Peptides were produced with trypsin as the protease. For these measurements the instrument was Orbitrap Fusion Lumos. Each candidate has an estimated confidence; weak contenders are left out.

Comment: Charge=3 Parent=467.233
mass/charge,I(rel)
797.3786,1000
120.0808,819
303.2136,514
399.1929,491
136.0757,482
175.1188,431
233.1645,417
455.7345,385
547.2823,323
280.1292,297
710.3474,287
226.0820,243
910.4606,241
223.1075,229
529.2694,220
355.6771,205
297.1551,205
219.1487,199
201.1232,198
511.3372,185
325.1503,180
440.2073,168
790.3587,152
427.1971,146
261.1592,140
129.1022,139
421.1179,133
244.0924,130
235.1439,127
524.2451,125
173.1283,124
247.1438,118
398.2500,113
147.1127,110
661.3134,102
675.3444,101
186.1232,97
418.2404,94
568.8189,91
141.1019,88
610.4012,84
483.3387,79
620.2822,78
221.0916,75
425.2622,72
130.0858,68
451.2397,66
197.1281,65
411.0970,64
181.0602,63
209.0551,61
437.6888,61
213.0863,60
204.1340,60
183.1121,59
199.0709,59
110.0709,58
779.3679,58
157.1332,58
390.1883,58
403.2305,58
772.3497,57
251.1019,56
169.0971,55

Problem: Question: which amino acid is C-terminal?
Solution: R (arginine).

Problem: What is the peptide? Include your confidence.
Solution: ENVFLSYQ[Deamidated]DKR
Conf.: firm, 99%

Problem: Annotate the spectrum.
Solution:
m/z 797.3786: y6+
m/z 120.0808: imm F
m/z 303.2136: y2+
m/z 399.1929: y6++
m/z 136.0757: imm Y
m/z 175.1188: y1+
m/z 233.1645: FL-CO internal
m/z 455.7345: y7++
m/z 547.2823: y4+
m/z 710.3474: y5+
m/z 226.0820: b2-H2O+
m/z 910.4606: y7+
m/z 223.1075: SY-CO internal
m/z 529.2694: y8++
m/z 355.6771: y5++
m/z 219.1487: VF-CO internal
m/z 201.1232: LS internal
m/z 325.1503: b3-H2O+
m/z 261.1592: FL internal
m/z 244.0924: b2+
m/z 173.1283: LS-CO internal
m/z 247.1438: VF internal
m/z 418.2404: y3+
m/z 183.1121: LS-H2O internal
m/z 779.3679: y6-H2O+
m/z 390.1883: y6-H2O++
m/z 251.1019: SY internal

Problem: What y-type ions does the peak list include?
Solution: y1, y2, y3, y4, y5, y6, y7 and y8.

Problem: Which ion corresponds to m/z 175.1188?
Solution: The ion at m/z 175.1188 is y1+, corresponding to the last residue (R), charge 1+.

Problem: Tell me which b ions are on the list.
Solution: b2.